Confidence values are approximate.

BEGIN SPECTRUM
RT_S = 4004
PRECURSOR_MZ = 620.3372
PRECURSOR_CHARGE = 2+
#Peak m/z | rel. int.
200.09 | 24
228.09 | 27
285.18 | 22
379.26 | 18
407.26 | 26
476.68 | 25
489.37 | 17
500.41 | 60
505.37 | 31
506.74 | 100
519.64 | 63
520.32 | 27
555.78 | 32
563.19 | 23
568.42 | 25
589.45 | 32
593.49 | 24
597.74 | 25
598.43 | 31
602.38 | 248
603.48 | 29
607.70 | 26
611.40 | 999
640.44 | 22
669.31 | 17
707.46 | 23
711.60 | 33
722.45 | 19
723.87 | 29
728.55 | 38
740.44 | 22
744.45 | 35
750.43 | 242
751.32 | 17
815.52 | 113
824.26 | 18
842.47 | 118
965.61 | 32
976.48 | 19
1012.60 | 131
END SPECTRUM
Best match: ETGHSIDVLLR 99%
Chemical formula: C53H90N16O18; Calculated mass: 1238.6619 Da; Mass error: -1.7 ppm; Explained intensity: 49%; Protein match: Diaminopimelate decarboxylase (lysA, P23630); Protein positions: 145-155; Species: Bacillus subtilis; Neutral mass: 1238.660 Da; Order not fixed by the main ion series: G3-H4, I6-D7, V8-R11
Peaks accounted for: 500.41 y4, 728.55 y6, 815.52 y7, 505.37 y9^2, 555.78 y10^2, 740.44 b7, 598.43 y5-NH3, 711.60 y6-NH3, 407.26 b4-H2O, 722.45 b7-H2O, 611.40 precursor-H2O^2

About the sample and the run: Sample organism: Bacillus subtilis subsp. subtilis str. 168. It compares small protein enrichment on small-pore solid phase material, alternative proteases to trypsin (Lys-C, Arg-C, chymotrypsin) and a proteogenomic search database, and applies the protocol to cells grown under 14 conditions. Experimental condition: strain: 168 trp+; material: cells; extract: trypsin digest; method: LTQ Orbitrap Elite, CID. Enzymatic digestion was performed using trypsin. Ion dissociation was performed by CID. Fragment m/z values are accurate only to about 0.5.